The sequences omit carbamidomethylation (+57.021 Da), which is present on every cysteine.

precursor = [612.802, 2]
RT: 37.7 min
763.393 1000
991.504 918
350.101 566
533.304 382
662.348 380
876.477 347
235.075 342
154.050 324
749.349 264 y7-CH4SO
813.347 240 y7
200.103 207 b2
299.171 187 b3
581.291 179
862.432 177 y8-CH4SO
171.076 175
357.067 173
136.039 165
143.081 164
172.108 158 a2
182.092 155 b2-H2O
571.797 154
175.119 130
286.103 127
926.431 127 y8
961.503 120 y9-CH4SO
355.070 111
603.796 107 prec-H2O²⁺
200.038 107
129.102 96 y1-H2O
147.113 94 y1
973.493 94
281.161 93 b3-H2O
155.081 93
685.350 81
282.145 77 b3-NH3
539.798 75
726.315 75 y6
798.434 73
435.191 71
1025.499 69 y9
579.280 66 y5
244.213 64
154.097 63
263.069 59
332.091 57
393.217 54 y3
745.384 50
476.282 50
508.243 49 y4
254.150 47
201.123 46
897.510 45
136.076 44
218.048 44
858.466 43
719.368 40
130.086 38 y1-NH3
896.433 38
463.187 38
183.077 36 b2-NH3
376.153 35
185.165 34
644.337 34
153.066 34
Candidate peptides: {"QAVLSM(ox)ADM(ox)VK": "confident, 99%"}
Mods: oxidation on M6 and oxidation on M9; Elemental formula: C50H89N13O18S2; Calculated monoisotopic mass: 1223.5890 Da; Intensity explained: 26%; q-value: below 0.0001; Protein match: HEAT repeat domain containing protein (EHI_124530, C4LZI8); Residues: 178-188; Measured neutral mass: 1223.589 Da; Stretches of unproven order: Q1-A2, M9-V10
Further peaks fit a co-eluting peptide: SM(ox)DLTEGSTLR, 2+, precursor 613.29. Ions: 175.119 is y1, 235.075 is b2, 350.101 is b3, 463.187 is b4, 476.282 is y4, 533.304 is y5, 662.348 is y6, 763.393 is y7, 876.477 is y8, 991.504 is y9

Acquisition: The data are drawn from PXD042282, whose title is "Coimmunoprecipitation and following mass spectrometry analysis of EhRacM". This sample is of Entamoeba histolytica HM-1:IMSS origin. Sample details: strain: HM-1:IMSS; material: trophozoites; genotype: empty vector (pEhEx-HA mock); treatment: DSP crosslinking; medium: BIS medium; extract: anti-HA co-immunoprecipitation eluate. The proteins underwent trypsin digestion. MS/MS acquired on Orbitrap Fusion Lumos.